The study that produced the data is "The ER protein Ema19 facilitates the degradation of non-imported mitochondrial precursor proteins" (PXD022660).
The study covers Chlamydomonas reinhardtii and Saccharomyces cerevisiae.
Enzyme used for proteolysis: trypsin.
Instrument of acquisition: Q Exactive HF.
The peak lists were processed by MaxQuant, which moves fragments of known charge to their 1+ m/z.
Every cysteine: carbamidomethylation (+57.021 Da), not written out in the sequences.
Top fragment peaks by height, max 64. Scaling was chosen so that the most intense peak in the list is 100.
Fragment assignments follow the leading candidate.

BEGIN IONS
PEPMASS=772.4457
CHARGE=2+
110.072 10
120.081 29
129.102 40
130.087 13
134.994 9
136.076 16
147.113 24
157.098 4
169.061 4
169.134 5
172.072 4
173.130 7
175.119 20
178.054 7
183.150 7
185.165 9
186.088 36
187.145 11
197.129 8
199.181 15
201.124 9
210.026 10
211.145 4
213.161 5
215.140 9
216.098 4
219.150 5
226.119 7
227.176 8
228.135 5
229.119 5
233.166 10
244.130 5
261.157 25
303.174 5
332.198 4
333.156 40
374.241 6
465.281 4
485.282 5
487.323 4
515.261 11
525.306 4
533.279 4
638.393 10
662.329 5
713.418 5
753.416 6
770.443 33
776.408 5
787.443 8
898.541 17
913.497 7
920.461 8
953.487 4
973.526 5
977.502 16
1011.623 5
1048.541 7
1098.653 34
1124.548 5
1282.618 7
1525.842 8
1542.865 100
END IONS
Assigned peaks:
147.11: y1
261.16: y2
374.24: y3
487.32: y4
713.42: y6
770.44: y7
898.54: y8
1011.62: y9
1098.65: y10
186.09: b2
333.16: b3
533.28: b5
129.10: y1-H2O
130.09: y1-NH3
244.13: y2-NH3
753.42: y7-NH3
169.06: b2-NH3
515.26: b5-H2O
120.08: imm(F)
Putative IDs:
1. ANFISIKGPELLNK (near certain)
Modifications: none | Molecular formula: C71H118N18O20 | Precursor error: -0.1 ppm | Share of listed intensity explained: 44% | Bonds covered: 11 of 13 | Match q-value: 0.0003 | Residues whose order the peaks leave open: A1-N2, P9-E10